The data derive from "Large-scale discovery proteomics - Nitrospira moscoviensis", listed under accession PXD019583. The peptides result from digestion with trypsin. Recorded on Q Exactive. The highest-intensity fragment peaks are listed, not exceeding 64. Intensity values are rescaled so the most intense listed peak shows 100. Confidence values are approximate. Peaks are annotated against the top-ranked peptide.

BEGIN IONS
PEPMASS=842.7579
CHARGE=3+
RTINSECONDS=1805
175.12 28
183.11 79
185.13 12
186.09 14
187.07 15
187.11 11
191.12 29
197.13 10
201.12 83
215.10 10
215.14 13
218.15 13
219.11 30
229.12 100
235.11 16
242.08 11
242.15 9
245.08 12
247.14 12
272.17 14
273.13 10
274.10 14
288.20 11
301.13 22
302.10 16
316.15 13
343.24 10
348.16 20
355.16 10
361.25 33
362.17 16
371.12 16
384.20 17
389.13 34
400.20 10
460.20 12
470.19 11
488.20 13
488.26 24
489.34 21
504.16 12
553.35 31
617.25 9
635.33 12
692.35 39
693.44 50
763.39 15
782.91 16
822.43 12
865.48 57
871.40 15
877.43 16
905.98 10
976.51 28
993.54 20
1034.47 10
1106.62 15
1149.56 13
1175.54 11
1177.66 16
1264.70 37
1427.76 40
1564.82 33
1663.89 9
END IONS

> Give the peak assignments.
229.12 = b2 | 201.12 = a2 | 865.48 = y8 | 693.44 = y6 | 1427.76 = y13 | 1264.70 = y12 | 389.13 = internal DSGE | 1564.82 = y14 | 361.25 = y3 | 976.51 = y9-NH3 | 301.13 = internal HY | 489.34 = y4 | 993.54 = y9 | 384.20 = internal FVH | 302.10 = internal GED | 1177.66 = y11 | 362.17 = internal DVF | 782.91 = y14^2 | 187.07 = internal GE | 1106.62 = y10 | 186.09 = internal QG | 274.10 = internal SGE | 215.14 = internal TL | 316.15 = b3 | 245.08 = internal ED | 185.13 = internal AL | 247.14 = internal VF | 187.11 = internal DV-CO | 197.13 = internal TL-H2O | 273.13 = internal HY-CO | 905.98 = y16^2 | 355.16 = b4-H2O | 215.10 = internal DV | 400.20 = internal VHY | 343.24 = y3-H2O | 1663.89 = y15 | 617.25 = b6 | 242.15 = internal LQ

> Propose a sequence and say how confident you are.
1. LDSGEDVFVHYSALQGDGFKTLK | confident, 98%

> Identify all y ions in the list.
y3, y4, y6, y8, y9, y10, y11, y12, y13, y14, y15 and y16.

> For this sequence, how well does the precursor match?
Calculated m/z 842.7552 implies an error of +3.2 ppm.

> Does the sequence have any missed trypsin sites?
1, namely after K20.

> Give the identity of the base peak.
At m/z 229.12 the ion is b2, which denotes the first 2 residues (LD), charge 1+.